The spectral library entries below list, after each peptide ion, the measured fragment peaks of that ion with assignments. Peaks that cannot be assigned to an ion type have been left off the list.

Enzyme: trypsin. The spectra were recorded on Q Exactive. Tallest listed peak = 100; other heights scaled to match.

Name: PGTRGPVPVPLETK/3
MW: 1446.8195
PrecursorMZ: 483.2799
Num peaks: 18
129.102 100 y1-H2O+
130.086 13 y1-NH3+
147.113 19 y1+
155.081 9 b2+
235.130 9 b5++
248.161 22 y2+
333.189 13 b7++
340.189 25 int PLE
359.192 20 y3-H2O+
377.203 9 y3+
381.716 22 b8++
469.251 9 b5+
490.286 8 y4+
569.329 8 y5-H2O+
587.340 56 y5+
637.377 37 a7+
665.372 50 b7+
783.464 8 y7+
Reliability: 99%

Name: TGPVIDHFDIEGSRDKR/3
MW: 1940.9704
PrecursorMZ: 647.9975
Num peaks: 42
120.081 3 immonium F
127.087 5 int GP-CO
131.081 4 a2+
155.081 10 int GP
159.076 6 b2+
169.133 39 int PV-CO
175.119 36 y1+
197.128 15 int PV
228.134 4 a3+
229.118 2 int ID
238.119 3 b3-H2O+
253.093 8 int DH
254.150 7 int GPV
256.129 11 b3+
285.133 3 int HF
286.187 3 y2-NH3+
303.213 100 y2+
327.203 13 a4+
355.198 6 b4+
359.701 5 y6++
366.177 4 int IDH
400.160 5 int DHF
416.187 4 int GSRD
425.241 4 int PVID
480.765 11 y8++
515.186 4 int DHFD
595.306 5 y15+++
611.813 8 y10++
614.311 3 y16+++
671.829 4 y11-NH3++
680.341 28 y11++
701.366 3 y6-NH3+
718.401 4 y6+
729.347 4 y12-NH3++
737.856 16 y12++
785.393 3 y13-H2O++
785.883 3 y13-NH3++
794.397 18 y13++
820.390 2 b15++
843.930 7 y14++
892.456 3 y15++
960.522 3 y8+
Reliability: 99%

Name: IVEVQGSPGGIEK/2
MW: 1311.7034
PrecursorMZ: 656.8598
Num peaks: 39
129.102 65 y1-H2O+
130.086 5 y1-NH3+
143.118 7 int GI-CO
147.113 9 y1+
155.082 4 int PG
171.113 7 int GI
185.092 5 int SP
185.165 100 a2+
201.123 28 int VE-CO
211.108 12 int VE-H2O
212.103 9 int PGG
213.160 76 b2+
215.139 14 int IE-CO
228.134 10 int VQ
229.117 24 int VE
243.133 7 int IE
258.144 12 y2-H2O+
276.155 11 y2+
300.671 5 y6++
325.187 14 int PGGI
339.166 8 int EVQ-H2O
342.202 41 b3+
357.176 5 int EVQ
389.240 5 y3+
427.720 7 y9-H2O++
446.260 9 y4+
454.230 14 int PGGIE
503.284 6 y5+
582.328 9 y6-H2O+
600.335 83 y6+
687.369 13 y7+
726.382 8 y8-H2O+
744.390 44 y8+
854.436 10 y9-H2O+
855.423 31 y9-NH3+
872.452 9 y9+
971.514 11 y10+
1082.544 5 y11-H2O+
1100.559 11 y11+
Reliability: 99%

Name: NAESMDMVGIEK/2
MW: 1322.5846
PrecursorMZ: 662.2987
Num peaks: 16
129.102 100 y1-H2O+
130.087 9 y1-NH3+
147.113 15 y1+
158.092 49 a2+
169.061 18 b2-NH3+
186.087 40 b2+
258.145 28 y2-H2O+
276.155 13 y2+
298.104 12 b3-NH3+
315.130 14 b3+
334.105 12 int SMD
446.261 37 y4+
545.330 16 y5+
676.368 11 y6+
791.396 13 y7+
1009.469 12 y9+
Reliability: 99%

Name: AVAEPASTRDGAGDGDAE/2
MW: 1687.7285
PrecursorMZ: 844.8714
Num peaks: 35
130.050 3 y1-H2O+
141.102 8 int PA-CO
143.118 61 a2+
148.060 18 y1+
169.097 10 int PA
171.113 90 b2+
201.087 42 y2-H2O+
219.097 15 y2+
224.138 2 b3-H2O+
227.103 2 int EP
242.150 65 b3+
244.092 3 int DGA
256.129 3 int PAS
288.083 3 int DGD
298.140 3 int AEP
300.155 6 int VAE
343.198 10 a4+
345.103 3 int GDGD
371.192 8 b4+
628.304 8 int PASTRD
650.770 5 y14-H2O++
659.779 11 y14++
962.383 3 y10+
1063.425 5 y11+
1098.560 3 a12+
1126.553 2 b12+
1150.459 14 y12+
1221.499 11 y13+
1298.601 3 b14+
1300.539 15 y14-H2O+
1318.550 100 y14+
1429.578 4 y15-H2O+
1447.595 5 y15+
1470.648 4 b16+
1518.630 12 y16+
Reliability: 99%